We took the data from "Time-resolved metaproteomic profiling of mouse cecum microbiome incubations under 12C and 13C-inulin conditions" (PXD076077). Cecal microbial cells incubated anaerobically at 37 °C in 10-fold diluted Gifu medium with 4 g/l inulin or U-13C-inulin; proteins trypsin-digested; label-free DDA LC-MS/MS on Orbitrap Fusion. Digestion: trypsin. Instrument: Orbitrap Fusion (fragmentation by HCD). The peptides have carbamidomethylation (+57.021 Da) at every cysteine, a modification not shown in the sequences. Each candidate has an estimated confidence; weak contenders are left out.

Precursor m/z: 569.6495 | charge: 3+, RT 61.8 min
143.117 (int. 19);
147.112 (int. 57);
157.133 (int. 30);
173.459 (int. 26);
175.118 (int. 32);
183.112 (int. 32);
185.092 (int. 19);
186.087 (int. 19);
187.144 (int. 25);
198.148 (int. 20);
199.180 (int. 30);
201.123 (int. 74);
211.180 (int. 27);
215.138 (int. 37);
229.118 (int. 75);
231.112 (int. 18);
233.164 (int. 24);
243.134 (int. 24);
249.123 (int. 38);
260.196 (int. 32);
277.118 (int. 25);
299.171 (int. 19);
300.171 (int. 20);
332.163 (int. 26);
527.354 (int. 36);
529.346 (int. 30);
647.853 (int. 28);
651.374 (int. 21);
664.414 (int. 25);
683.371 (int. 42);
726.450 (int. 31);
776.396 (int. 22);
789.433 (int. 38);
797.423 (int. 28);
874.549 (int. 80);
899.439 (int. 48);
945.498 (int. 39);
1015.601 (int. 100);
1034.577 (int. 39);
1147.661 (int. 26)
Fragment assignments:
147.112  y1 +K
260.196  y2 +L
187.144  y3²⁺ +I
527.354  y5 +GP
664.414  y6 +H
874.549  y8 +PL
1034.577  y9 +C
1147.661  y10 +I
647.853  y11²⁺ +M(ox)
683.371  y12²⁺ +A
797.423  y14²⁺ +DI
229.118  b2 +LD
651.374  y12-CH4SO²⁺
201.123  a2
332.163  int. IAM(ox)
Likeliest peptide: LDIAM(ox)ICPLHGPILK
Estimated confidence: secure, 99%
Close rivals: none in contention
Mods: oxidation on M5
Mass error: +0.4 ppm
Bond coverage: 12 of 14
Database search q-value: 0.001
Measured neutral mass: 1705.927 Da
Stretches of unproven order: P8-L9, G11-P12